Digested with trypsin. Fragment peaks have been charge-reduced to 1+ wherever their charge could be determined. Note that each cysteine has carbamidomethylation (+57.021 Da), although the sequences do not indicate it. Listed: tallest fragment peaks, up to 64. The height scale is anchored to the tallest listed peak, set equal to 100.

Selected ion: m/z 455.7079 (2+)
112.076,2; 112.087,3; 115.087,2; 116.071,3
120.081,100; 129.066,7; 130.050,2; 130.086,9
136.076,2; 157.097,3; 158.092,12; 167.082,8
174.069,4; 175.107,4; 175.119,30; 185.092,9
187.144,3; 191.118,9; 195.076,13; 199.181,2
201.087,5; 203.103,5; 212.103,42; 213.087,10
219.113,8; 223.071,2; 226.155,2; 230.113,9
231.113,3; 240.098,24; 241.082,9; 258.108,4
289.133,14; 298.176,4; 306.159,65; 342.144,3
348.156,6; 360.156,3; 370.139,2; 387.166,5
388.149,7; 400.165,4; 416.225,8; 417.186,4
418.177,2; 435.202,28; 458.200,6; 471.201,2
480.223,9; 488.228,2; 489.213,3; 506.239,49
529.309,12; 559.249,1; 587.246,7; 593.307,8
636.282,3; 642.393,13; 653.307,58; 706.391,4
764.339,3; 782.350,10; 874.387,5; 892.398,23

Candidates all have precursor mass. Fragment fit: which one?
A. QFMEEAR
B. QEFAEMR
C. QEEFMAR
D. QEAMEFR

Answer: B
Counting the matched b and y ions gives 2 for A, 7 for B, 4 for C and 4 for D.

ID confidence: very high, 99%
Assignments: y1 = 175.119, y2 = 306.159, y3 = 435.202, y4 = 506.239, y5 = 653.307, y6 = 782.350, b2 = 258.108, y1-NH3 = 158.092, y2-NH3 = 289.133, y3-NH3 = 418.177, y4-H2O = 488.228, y4-NH3 = 489.213, y5-NH3 = 636.282, y6-H2O = 764.339, b2-H2O = 240.098, b2-NH3 = 241.082, b3-H2O = 387.166, b3-NH3 = 388.149, b4-H2O = 458.200, b5-H2O = 587.246, a2 = 230.113, FA-CO internal = 191.118, AE internal = 201.087, FA internal = 219.113, EFA internal = 348.156, imm. R-NH3 = 112.087, imm. F = 120.081